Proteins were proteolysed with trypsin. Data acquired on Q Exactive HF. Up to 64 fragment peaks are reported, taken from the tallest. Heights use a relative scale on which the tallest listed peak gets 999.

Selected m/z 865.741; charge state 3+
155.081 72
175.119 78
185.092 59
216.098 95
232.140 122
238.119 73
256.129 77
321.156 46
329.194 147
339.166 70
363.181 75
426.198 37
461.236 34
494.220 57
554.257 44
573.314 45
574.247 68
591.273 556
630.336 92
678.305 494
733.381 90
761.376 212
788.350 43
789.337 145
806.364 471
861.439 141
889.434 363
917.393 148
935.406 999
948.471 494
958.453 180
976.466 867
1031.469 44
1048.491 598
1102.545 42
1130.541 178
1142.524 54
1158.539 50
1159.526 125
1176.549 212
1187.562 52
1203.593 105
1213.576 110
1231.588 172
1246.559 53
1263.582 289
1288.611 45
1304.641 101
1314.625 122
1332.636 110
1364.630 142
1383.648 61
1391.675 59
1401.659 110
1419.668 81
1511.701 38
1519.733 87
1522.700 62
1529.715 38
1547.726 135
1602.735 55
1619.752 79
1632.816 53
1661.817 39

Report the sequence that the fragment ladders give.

A precursor at m/z 865.741 with charge 3+ means a neutral mass of 2594.201 Da.

With water plus a proton (19.018) as the starting point, the y ladder from the C-terminus reads:
y1 175.119: +156.101 = R
y2 232.140: +57.021 = G
y3 363.181: +131.041 = M
y4 494.220: +131.039 = M
y5 591.273: +97.053 = P
y6 678.305: +87.032 = S
y7 806.364: +128.059 = Q
y8 935.406: +129.042 = E
y9 1048.491: +113.085 = L/I
y10 1176.549: +128.058 = Q
y11 1263.582: +87.033 = S
y12 1364.630: +101.048 = T
y14 1522.700: +158.070 = possibly A + S, or G + T (order not shown)
y15 1619.752: +97.052 = P
Subtracting the last y ion from MH+: 975.46 = unidentified residues

b-ion series, N-terminus onward, starting at 1.007 (a proton):
b ion 329.194: +328.187 = unidentified residues
b ion 573.314: +244.120 = possibly F + P, or L/I + M (order not shown)
b ion 630.336: +57.022 = G
b ion 761.376: +131.040 = M
b ion 889.434: +128.058 = Q
b ion 976.466: +87.032 = S
b ion 1130.541: +154.075 = possibly G + P (order not shown)
b ion 1231.588: +101.047 = T
b ion 1332.636: +101.048 = T
b ion 1419.668: +87.032 = S
b ion 1547.726: +128.058 = Q

Across the two ladders, b 1130.541 to the complement of y 1522.700: 57.03 = G

Putting the steps together: [gap 328.187][gap 244.120]GMQSPGTTSQLEQSPMMGR. This is not a full sequence. Any L could be I.

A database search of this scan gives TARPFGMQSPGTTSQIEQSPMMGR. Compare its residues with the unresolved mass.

TAR accounts for the 328.187 gap (calc. 328.186).
PF accounts for the 244.120 gap (calc. 244.121).
The peptide's calculated mass is 2594.204 Da.

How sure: very strong
Fragment assignments: 175.119 -> y1; 232.140 -> y2; 363.181 -> y3; 494.220 -> y4; 591.273 -> y5; 678.305 -> y6; 806.364 -> y7; 935.406 -> y8; 1048.491 -> y9; 1176.549 -> y10; 1263.582 -> y11; 1364.630 -> y12; 1522.700 -> y14; 1619.752 -> y15; 329.194 -> b3; 573.314 -> b5; 630.336 -> b6; 761.376 -> b7; 889.434 -> b8; 976.466 -> b9; 1130.541 -> b11; 1231.588 -> b12; 1332.636 -> b13; 1419.668 -> b14; 1547.726 -> b15; 574.247 -> y5-NH3; 788.350 -> y7-H2O; 789.337 -> y7-NH3; 917.393 -> y8-H2O; 1031.469 -> y9-NH3; 1158.539 -> y10-H2O; 1159.526 -> y10-NH3; 1246.559 -> y11-NH3; 1602.735 -> y15-NH3; 155.081 -> b2-H2O; 958.453 -> b9-H2O; 1213.576 -> b12-H2O; 1314.625 -> b13-H2O; 1401.659 -> b14-H2O; 1529.715 -> b15-H2O; 733.381 -> a7; 861.439 -> a8; 948.471 -> a9; 1102.545 -> a11; 1203.593 -> a12; 1304.641 -> a13; 1391.675 -> a14; 1519.733 -> a15; 185.092 -> int SP; 216.098 -> int QS; 238.119 -> int PGT-H2O; 256.129 -> int PGT